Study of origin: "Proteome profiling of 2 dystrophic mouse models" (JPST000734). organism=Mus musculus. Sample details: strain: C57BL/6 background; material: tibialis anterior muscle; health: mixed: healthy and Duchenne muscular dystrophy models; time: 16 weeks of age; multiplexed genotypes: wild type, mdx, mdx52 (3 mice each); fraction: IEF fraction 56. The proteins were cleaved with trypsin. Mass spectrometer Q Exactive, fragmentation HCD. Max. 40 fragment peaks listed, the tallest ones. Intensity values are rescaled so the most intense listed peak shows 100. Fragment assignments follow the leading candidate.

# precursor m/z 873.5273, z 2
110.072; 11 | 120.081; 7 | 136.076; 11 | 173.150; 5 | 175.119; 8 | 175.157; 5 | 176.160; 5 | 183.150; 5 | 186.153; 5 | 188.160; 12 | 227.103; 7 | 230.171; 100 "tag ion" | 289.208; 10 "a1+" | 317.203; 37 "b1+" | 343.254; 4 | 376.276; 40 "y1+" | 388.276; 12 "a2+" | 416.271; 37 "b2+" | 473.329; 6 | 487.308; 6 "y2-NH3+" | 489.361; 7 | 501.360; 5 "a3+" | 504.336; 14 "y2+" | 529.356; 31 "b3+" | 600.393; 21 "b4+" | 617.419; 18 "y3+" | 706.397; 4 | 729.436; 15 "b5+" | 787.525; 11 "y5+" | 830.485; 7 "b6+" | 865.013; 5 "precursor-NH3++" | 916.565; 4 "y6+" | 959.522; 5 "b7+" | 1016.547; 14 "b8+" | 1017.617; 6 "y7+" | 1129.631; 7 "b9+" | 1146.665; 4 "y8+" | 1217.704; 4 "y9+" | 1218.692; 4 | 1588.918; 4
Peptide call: (+229.16)-SVLAETEGILQK(+229.16)
Confidence: confident
Mods: a TMT 6/10/11-plex tag on the N-terminus and a TMT 6/10/11-plex tag on K12 | Chemical formula: C72[13C]8H138N16[15N]2O24 | Precursor mass error: +3.4 ppm | Explained intensity: 79% | Backbone bonds with an ion: 11 of 11 | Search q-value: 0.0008 | Stretches of unproven order: none